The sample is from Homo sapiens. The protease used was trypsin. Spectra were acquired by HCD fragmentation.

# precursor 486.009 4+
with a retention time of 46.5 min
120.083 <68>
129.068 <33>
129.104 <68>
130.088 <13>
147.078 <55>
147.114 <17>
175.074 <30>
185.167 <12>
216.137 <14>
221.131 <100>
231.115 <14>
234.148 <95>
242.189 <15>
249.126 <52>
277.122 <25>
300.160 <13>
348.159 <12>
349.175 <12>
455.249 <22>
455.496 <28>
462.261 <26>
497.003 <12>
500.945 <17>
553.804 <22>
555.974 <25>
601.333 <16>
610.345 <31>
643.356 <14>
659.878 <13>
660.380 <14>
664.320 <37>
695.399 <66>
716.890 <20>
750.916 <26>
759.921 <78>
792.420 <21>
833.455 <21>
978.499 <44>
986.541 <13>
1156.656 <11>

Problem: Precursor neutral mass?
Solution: A neutral mass of 1940.007 Da follows from (m/z − 1.00728) × 4.

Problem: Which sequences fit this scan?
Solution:
#1 SSTFEAVLKWKSDLDSK 99%

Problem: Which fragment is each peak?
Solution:
  120.08 imm F
  129.10 y1-H2O
  130.09 y1-NH3
  147.08 a2
  147.11 y1
  175.07 b2
  216.14 y2-H2O
  221.13 internal-TF-CO
  231.12 internal-TF-H2O
  234.15 y2
  242.19 internal-LK
  249.13 internal-TF
  277.12 internal-FE
  300.16 internal-EAV
  348.16 internal-FEA
  349.18 y3
  462.26 y4
  553.80 y9^2
  555.97 y14^3
  601.33 y10-H2O^2
  610.35 y10^2
  659.88 y11^2
  660.38 y11^2+i
  664.32 y6
  695.40 y12^2
  750.92 y13-H2O^2
  759.92 y13^2
  792.42 y7
  833.46 y14^2
  978.50 y8

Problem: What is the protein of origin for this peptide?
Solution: Ras-related protein Rab-32 (RAB32, Q13637), residues 111 to 127.